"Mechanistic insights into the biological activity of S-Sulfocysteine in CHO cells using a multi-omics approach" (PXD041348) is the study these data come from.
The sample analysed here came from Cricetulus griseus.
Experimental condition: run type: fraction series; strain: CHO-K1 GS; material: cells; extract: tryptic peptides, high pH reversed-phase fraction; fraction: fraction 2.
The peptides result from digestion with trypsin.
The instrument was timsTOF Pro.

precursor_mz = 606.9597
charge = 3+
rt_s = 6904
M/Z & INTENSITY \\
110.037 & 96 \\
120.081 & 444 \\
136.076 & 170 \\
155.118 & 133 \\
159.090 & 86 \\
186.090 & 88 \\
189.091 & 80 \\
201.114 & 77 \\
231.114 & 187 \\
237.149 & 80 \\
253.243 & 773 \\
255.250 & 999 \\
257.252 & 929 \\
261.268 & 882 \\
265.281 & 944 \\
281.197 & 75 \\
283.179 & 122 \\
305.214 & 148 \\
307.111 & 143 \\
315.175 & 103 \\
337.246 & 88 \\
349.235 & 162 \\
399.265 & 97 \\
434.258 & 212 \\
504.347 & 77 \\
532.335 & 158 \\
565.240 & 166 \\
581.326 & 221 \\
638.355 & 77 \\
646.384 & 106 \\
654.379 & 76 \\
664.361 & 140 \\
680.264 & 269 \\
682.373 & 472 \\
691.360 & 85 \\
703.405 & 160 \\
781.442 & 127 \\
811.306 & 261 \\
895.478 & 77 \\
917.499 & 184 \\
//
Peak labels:
682.373 → b(3)
120.081 → imm F
680.264 → y(5)
811.306 → y(6)
581.326 → b(2)
434.258 → b(1)
565.240 → y(4)
305.214 → intact tag
664.361 → b(3)-18
781.442 → b(4)
895.478 → b(5)
654.379 → a(3)
Proposed peptides:
- (+304.21)-EFTVNIMDTC(+57.02)ER: 99%
Error: -2.2 ppm
Share of listed intensity explained: 27%
Bond coverage: 8 of 11
Residues whose order the peaks leave open: T9-R12